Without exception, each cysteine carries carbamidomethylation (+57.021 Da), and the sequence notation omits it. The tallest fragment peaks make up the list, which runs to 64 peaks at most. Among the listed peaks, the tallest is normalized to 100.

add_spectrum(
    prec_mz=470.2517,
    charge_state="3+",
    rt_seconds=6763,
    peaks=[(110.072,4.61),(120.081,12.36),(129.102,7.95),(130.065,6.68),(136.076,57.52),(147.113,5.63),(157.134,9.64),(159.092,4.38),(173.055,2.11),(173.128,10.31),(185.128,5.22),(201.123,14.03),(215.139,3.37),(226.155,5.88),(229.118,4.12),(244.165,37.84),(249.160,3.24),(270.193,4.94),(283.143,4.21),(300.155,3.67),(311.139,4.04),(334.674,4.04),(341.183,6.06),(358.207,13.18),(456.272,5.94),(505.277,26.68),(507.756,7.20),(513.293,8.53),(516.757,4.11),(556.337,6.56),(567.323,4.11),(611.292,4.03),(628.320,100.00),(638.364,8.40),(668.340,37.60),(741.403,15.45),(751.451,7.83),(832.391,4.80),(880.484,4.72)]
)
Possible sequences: {"RLWGDIYFNPK": 0.99}
Molecular formula: C68H97N17O16 | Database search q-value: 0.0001 | From protein: 116 kDa U5 small nuclear ribonucleoprotein component (EFTUD2, Q15029) | Protein's organism: Homo sapiens
Marked peaks: 147.113 = y1 | 244.165 = y2 | 358.207 = y3 | 505.277 = y4 | 668.340 = y5 | 334.674 = y5²⁺ | 270.193 = b2 | 456.272 = b3 | 513.293 = b4 | 628.320 = b5 | 741.403 = b6 | 129.102 = y1-H2O | 226.155 = y2-H2O | 341.183 = y3-NH3 | 611.292 = b5-NH3 | 173.055 = internal GD | 201.123 = internal DI-CO | 229.118 = internal DI | 283.143 = internal YF-CO | 311.139 = internal YF | 120.081 = imm F | 136.076 = imm Y | 159.092 = imm W

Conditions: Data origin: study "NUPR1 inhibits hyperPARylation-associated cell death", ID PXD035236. The sample originates from Homo sapiens. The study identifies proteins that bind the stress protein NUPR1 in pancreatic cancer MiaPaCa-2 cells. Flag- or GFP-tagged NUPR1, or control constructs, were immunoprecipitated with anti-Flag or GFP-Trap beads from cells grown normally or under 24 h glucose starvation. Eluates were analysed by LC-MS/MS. Sample details: strain: MiaPaCa-2; material: cell lysate immunoprecipitate; genotype: Flag-NUPR1 overexpression; treatment: glucose starvation; time: 24 h; extract: anti-Flag immunoprecipitation. Peptides were generated by digestion with trypsin. Instrument and fragmentation method: Q Exactive Plus, HCD.